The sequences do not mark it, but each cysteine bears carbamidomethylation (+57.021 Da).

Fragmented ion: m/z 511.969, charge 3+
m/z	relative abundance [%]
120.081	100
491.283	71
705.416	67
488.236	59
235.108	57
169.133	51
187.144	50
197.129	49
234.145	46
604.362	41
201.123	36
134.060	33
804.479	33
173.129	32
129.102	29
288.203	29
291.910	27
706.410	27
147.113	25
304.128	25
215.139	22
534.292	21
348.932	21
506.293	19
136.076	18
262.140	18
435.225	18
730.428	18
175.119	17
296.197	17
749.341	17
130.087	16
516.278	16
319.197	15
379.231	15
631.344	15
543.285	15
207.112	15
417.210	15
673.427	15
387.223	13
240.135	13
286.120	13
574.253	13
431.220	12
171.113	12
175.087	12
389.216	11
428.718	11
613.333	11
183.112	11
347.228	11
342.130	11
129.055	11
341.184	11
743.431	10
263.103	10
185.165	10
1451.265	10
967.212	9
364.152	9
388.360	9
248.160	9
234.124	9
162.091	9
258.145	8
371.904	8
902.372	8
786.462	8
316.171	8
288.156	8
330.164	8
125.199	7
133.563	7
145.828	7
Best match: FSSIVPVVTLGSISK
P(correct): 99%
Other candidates: none found
Mods: none
Elemental formula: C71H120N16O21
Theoretical neutral mass: 1532.8814 Da
Intensity explained: 62%
Order not shown by the fragments: F1-S2, S3-I4, G11-S12
What each peak is: 120.081 (immonium F); 129.102 (y1-H2O); 130.087 (y1-NH3); 147.113 (y1); 169.133 (VP-CO internal); 171.113 (LG internal); 173.129 (SI-CO internal); 183.112 (SI-H2O internal); 187.144 (TL-CO internal); 197.129 (VP internal); 201.123 (SI internal); 207.112 (a2); 215.139 (TL internal); 234.145 (y2); 235.108 (b2); 240.135 (LGS-H2O internal); 258.145 (LGS internal); 288.156 (SSI internal); 296.197 (VPV internal); 304.128 (b3-H2O); 347.228 (y3); 387.223 (SSIV internal); 417.210 (b4-H2O); 435.225 (b4); 491.283 (y5); 506.293 (parent-NH3^3+); 516.278 (b5-H2O); 534.292 (b5); 604.362 (y6); 613.333 (b6-H2O); 631.344 (b6); 705.416 (y7); 804.479 (y8)

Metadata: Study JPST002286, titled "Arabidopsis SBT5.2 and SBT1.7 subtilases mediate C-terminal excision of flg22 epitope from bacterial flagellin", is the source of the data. Protease for the digest: trypsin. Mass spectrometer: Q Exactive. Fragmentation method: HCD.